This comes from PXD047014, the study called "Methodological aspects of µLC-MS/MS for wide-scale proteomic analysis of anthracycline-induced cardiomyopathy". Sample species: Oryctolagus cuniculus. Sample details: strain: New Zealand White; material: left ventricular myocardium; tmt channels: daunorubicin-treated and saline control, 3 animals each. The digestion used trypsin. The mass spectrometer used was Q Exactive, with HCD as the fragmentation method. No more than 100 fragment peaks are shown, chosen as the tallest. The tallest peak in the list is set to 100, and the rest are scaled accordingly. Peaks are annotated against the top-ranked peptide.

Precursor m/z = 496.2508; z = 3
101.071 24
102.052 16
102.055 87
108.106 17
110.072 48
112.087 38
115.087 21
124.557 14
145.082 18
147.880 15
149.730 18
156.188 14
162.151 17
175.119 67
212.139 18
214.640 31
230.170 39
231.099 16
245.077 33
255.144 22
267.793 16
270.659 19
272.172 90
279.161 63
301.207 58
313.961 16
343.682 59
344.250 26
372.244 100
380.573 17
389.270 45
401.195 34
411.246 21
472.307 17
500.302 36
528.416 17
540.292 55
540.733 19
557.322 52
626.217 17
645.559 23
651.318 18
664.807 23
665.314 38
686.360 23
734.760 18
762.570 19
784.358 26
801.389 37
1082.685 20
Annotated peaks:
ion	m/z
y1	175.119
y2	272.172
y3++	214.640
y4++	279.161
y5++	343.682
y6++	401.195
b1	301.207
b2	372.244
b3	500.302
b4	557.322
b5	686.360
b6	801.389
y2-NH3	255.144
y3-NH3	411.246
b4-NH3	540.292
a2	344.250
a3	472.307
internal ED	245.077
Q immonium	101.071
E immonium	102.055
R-NH3 immonium	112.087
whole tag	230.170
Top hit: [+229.1629]-AAQGEDEERPR
Chance of being right: 0.90
Modifications: a TMT 6/10/11-plex tag on the N-terminus
Monoisotopic mass: 1485.7375 Da
Intensity explained: 63%
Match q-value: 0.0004
Order not shown by the fragments: none